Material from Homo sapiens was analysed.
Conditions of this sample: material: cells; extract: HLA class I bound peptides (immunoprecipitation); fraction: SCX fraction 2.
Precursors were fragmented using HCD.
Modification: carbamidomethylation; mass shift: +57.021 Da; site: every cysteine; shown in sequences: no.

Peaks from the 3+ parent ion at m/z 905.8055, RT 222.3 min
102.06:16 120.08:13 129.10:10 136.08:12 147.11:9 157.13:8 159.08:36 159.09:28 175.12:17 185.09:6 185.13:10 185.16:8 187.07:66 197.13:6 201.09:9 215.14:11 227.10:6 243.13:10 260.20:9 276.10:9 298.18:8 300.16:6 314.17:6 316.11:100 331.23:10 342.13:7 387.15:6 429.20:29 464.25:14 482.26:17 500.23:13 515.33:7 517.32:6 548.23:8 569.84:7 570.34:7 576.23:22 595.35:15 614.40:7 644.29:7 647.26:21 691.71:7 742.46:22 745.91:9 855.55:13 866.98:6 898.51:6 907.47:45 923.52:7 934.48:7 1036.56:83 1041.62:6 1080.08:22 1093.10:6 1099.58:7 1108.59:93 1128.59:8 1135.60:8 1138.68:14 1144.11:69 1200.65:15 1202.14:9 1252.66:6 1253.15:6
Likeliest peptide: DAELAGSPELLEFLGTRSPGAAGLTSR
Certainty: 0.90
Chemical formula: C117H191N33O41
Explained intensity: 63%
Cleavages seen: 10 of 26
Protein: HCLS1-binding protein 3 (HS1BP3, Q53T59)
Observed mass: 2714.395 Da
Order not shown by the fragments: D1-A2, P8-E9, L11-E12, F13-S26
Peaks accounted for: 102.06 is immonium E; 120.08 is immonium F; 157.13 is internal-LA-CO; 159.08 is a2+; 175.12 is y1+; 185.09 is internal-SP; 185.13 is internal-LA; 187.07 is b2+; 197.13 is internal-LT-H2O; 201.09 is internal-AE; 215.14 is internal-LT; 227.10 is internal-PE; 243.13 is internal-EL; 314.17 is internal-AEL; 316.11 is b3+; 429.20 is b4+; 500.23 is b5+; 644.29 is b7+; 745.91 is y15++; 866.98 is y17++; 923.52 is y18++; 1036.56 is y20++; 1080.08 is y21++; 1099.58 is y22-H2O++; 1108.59 is y22++; 1135.60 is y23-NH3++; 1144.11 is y23++; 1200.65 is y24++